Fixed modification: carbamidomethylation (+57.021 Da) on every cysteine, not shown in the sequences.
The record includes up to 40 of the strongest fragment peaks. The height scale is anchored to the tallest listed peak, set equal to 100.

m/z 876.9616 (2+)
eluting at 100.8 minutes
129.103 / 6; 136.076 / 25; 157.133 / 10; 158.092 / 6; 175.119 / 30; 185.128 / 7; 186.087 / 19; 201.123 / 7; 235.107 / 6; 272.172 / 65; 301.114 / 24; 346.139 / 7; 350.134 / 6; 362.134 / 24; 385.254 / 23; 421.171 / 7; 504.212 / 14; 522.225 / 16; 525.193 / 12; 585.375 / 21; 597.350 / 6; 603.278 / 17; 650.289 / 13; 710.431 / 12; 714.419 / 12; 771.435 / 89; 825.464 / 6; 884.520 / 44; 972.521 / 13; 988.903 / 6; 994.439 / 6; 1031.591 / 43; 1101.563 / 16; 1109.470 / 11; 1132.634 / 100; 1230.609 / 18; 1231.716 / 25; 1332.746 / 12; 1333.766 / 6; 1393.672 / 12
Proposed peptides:
1. ASFDTVTFLGETVIPR | 0.99
Elemental formula: C80H125N19O25; Precursor mass error: -0.4 ppm; Explained intensity: 68%; Cleavages seen: 11 of 15; Species: Giardia intestinalis; Residues the ladder does not order: A1-D4, T12-V13
Ions assigned:
158.092 → y1-NH3
175.119 → y1
201.123 → int(TV)
235.107 → int(SF)
272.172 → y2
350.134 → int(SFD)
385.254 → y3
421.171 → b4
504.212 → b5-H2O
522.225 → b5
585.375 → y5
603.278 → b6-H2O
714.419 → y6
771.435 → y7
884.520 → y8
1031.591 → y9
1132.634 → y10
1231.716 → y11
1332.746 → y12

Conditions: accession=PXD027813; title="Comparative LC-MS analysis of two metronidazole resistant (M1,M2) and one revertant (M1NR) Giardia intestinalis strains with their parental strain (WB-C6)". The analysed material came from Giardia lamblia ATCC 50803. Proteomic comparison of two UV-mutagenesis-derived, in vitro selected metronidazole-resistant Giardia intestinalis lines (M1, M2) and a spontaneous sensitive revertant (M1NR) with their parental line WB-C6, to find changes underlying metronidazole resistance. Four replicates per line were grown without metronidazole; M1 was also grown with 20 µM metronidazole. The digestion used trypsin. MS2 spectra: HCD, acquired on Q Exactive Plus.